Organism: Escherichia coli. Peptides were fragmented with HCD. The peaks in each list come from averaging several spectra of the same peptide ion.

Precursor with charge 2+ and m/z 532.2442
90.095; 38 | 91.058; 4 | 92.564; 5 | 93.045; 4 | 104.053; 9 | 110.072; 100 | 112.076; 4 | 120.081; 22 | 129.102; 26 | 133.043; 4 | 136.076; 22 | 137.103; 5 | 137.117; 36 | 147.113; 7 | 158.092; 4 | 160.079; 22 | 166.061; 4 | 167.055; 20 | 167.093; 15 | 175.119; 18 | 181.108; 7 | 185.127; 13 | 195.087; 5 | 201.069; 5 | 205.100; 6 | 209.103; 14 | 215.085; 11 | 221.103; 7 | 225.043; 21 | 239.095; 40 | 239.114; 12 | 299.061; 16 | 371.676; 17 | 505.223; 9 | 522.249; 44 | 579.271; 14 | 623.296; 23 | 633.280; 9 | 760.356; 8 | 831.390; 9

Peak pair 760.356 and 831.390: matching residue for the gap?
The distance between the peaks is 71.034, which fits the residue mass of alanine (A), 71.037.

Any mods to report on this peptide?
No, nothing to report.

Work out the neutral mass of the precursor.
1062.474 Da; that is (m/z − 1.00728) times 2.

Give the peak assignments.
y1 = 175.119, y4 = 522.249, y5 = 623.296, y6 = 760.356, y7 = 831.390, y1-17 = 158.092, y4-17 = 505.223, y6-18(2+) = 371.676, b2-18 = 215.085, a2 = 205.100, AH-28 internal = 181.108, PC internal = 201.069, AH internal = 209.103, HT-18 internal = 221.103, HT internal = 239.114, imm M = 104.053, imm H = 110.072, imm F = 120.081

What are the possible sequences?
MTAHTPCFR
Match probability: 99%

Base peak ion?
Peak m/z 110.072 -> imm H: the immonium ion of histidine.

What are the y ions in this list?
y1, y4, y5, y6 and y7.

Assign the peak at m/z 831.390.
The peak at m/z 831.390 comes from y7, that is, the last 7 residues (AHTPCFR), charge 1+.

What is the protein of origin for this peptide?
Serine--tRNA ligase (serS, P0A8L1), residues 260 to 268.